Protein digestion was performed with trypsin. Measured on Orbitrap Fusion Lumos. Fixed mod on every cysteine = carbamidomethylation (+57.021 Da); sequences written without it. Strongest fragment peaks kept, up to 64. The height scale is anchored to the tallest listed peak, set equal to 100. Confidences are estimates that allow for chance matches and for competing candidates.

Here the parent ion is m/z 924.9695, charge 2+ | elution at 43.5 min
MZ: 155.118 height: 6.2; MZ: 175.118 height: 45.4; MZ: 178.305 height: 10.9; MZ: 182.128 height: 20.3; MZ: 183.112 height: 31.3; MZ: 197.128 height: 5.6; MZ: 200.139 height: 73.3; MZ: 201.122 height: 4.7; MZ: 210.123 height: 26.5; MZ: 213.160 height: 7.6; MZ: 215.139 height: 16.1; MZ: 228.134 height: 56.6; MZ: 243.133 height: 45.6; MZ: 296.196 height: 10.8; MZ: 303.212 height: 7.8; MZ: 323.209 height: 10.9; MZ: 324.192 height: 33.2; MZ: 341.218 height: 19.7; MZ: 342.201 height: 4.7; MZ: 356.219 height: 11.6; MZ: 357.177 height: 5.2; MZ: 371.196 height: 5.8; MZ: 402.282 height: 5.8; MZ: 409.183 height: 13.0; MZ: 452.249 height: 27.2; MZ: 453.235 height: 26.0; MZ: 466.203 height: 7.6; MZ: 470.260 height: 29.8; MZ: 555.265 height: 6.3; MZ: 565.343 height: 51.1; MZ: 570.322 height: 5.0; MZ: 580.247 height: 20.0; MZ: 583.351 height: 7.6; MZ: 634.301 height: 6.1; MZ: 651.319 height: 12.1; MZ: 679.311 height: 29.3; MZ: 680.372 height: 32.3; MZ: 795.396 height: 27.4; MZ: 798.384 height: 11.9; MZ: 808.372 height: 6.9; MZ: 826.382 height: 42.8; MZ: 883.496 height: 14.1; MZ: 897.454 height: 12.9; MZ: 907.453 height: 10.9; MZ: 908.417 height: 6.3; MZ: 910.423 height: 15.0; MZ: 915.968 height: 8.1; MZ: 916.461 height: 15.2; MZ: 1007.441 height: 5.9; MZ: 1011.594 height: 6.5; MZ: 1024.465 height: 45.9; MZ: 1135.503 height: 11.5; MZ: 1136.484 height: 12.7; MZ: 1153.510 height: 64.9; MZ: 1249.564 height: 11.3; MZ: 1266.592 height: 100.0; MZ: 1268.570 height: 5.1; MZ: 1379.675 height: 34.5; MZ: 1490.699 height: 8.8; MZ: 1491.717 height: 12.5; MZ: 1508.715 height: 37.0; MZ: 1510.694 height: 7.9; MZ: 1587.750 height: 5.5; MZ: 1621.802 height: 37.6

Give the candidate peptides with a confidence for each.
1) QVIEILENDDDYVKR (very high, 99%)

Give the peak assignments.
175.118 -> y1+ | 200.139 -> a2+ | 210.123 -> b2-H2O+ | 213.160 -> internal VI | 215.139 -> internal IE-CO | 228.134 -> b2+ | 243.133 -> internal IE | 303.212 -> y2+ | 323.209 -> b3-H2O+ | 324.192 -> b3-NH3+ | 341.218 -> b3+ | 342.201 -> internal VIE | 356.219 -> internal IEI | 357.177 -> internal LEN | 402.282 -> y3+ | 452.249 -> b4-H2O+ | 453.235 -> b4-NH3+ | 470.260 -> b4+ | 565.343 -> y4+ | 680.372 -> y5+ | 795.396 -> y6+ | 910.423 -> y7+ | 915.968 -> precursor-H2O++ | 916.461 -> precursor-NH3++ | 1007.441 -> y8-NH3+ | 1024.465 -> y8+ | 1135.503 -> y9-H2O+ | 1136.484 -> y9-NH3+ | 1153.510 -> y9+ | 1249.564 -> y10-NH3+ | 1266.592 -> y10+ | 1379.675 -> y11+ | 1490.699 -> y12-H2O+ | 1508.715 -> y12+ | 1621.802 -> y13+

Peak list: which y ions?
y1, y2, y3, y4, y5, y6, y7, y8, y9, y10, y11, y12 and y13.